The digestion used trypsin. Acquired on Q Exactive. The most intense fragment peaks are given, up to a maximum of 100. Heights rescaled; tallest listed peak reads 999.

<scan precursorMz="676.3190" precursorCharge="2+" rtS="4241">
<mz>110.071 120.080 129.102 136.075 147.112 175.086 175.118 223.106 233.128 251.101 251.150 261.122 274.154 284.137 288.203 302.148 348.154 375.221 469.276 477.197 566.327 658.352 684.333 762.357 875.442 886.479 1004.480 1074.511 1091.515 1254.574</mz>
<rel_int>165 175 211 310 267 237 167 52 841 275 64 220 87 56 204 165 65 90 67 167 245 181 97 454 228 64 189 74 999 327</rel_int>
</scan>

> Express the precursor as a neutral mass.
It is 1350.623 Da, since (m/z − 1.00728) × 2 gives that value.

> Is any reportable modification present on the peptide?
No, there is none to report.

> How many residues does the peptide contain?
11 residues in total.

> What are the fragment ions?
y9 1091.515, a2 233.128, y6 762.357, y10 1254.574, immonium Y 136.075, internal-YS 251.101, y7 875.442, b2 261.122, y2 288.203, y8 1004.480, y1 175.118, b4 477.197, b3 348.154, internal-YS-CO 223.106

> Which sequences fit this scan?
PYSEISEEEIR
Conf.: 99%

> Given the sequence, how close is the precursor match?
The expected m/z is 676.3224, making the error -5.1 ppm.

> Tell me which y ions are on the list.
y1, y2, y6, y7, y8, y9 and y10.

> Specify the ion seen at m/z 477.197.
The signal at m/z 477.197 is annotated b4: the first 4 residues (PYSE), charge 1+.